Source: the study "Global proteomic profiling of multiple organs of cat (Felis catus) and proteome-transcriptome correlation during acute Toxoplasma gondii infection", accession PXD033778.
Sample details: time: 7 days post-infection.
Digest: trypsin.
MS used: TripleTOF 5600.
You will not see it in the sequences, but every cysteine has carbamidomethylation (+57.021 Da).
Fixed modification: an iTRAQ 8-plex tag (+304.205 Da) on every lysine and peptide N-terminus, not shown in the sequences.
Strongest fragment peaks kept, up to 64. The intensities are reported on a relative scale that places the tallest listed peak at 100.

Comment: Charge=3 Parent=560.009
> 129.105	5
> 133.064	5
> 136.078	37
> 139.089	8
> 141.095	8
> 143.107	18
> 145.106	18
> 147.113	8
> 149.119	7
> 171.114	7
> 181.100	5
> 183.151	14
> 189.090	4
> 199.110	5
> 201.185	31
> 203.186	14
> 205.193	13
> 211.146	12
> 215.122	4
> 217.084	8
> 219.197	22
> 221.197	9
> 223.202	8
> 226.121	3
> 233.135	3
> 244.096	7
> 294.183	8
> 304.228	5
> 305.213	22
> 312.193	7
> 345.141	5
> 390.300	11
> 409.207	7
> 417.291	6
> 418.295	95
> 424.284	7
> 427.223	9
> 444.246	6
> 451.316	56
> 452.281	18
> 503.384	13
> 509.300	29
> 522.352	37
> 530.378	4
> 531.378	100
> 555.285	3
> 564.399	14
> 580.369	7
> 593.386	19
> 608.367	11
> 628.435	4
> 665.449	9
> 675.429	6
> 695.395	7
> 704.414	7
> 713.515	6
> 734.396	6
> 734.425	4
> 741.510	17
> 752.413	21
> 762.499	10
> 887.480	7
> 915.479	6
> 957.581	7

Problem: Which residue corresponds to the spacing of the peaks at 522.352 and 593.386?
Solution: The step is 71.034; alanine (A) has residue mass 71.037 and matches it.

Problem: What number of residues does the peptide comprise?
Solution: It has 10 residues.

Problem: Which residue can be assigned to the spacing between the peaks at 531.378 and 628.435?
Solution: Subtraction gives 97.057, which matches the residue mass of proline (P) (97.053).

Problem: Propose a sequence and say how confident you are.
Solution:
- LLPLTDQAAK (confidence 0.99)

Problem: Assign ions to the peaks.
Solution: y1 +K = 451.32, y2 +A = 522.35, y3 +A = 593.39, b1 +L = 418.30, b2 +L = 531.38, b3 +P = 628.44, b4 +L = 741.51, b6 +TD = 957.58, y4-NH3 = 704.41, a1 = 390.30, a2 = 503.38, a4 = 713.52, int(PLT) = 312.19, int(TDQ) = 345.14, whole tag = 305.21
Apparently also in the isolation window: FGVSGYPTIK [z=3] - b2 = 509.30, y2 = 564.40, b3 = 608.37, y3 = 665.45, b4 = 695.40, y4 = 762.50, b6 = 915.48